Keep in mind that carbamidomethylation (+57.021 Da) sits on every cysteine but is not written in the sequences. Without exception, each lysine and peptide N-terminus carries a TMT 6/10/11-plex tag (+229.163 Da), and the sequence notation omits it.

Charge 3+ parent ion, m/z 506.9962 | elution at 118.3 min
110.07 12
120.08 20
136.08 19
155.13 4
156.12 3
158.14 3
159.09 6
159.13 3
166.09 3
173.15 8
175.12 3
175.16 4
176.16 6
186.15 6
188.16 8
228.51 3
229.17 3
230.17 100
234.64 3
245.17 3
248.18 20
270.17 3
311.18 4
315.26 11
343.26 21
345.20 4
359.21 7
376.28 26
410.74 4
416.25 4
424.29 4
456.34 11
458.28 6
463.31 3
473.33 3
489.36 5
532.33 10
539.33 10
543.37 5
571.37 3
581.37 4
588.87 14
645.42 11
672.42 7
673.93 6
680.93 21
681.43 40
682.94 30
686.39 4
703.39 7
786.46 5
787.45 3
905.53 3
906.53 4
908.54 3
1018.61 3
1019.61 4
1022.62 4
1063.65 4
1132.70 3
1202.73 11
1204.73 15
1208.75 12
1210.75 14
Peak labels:
  376.28 y1
  424.29 y3 2+
  1063.65 y5
  532.33 y5 2+
  588.87 y6 2+
  343.26 b1
  456.34 b2
  543.37 b3
  672.42 b4
  786.46 b5
  315.26 a1
  230.17 whole tag
Ranked matches: {"LISENKK": 0.98}
Modified residues: only the fixed ones
Monoisotopic mass: 1517.9750 Da
Error: -5.4 ppm
Intensity explained: 35%
Cleavages seen: 6 of 6
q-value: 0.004
Protein match: Peroxiredoxin AHP1 (AHP1, P38013)
Position in protein: 42-48
Species: Saccharomyces cerevisiae
Order not fixed by the main ion series: none

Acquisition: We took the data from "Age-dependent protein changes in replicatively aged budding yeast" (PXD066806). The sample is from Saccharomyces cerevisiae. The study asks which nuclear proteins change in abundance in the earliest stages of replicative aging in budding yeast. Nuclei from young daughter cells (about 0-2 generations) and moderately aged mother cells (about 6-7 generations) from mini-chemostat aging devices were compared by TMT proteomics, with 5 biological replicates per group multiplexed together. Experimental condition: strain: BY4743 (diploid); material: isolated nuclei. Digestion was done with trypsin. The mass spectrometer used for acquisition was Q Exactive.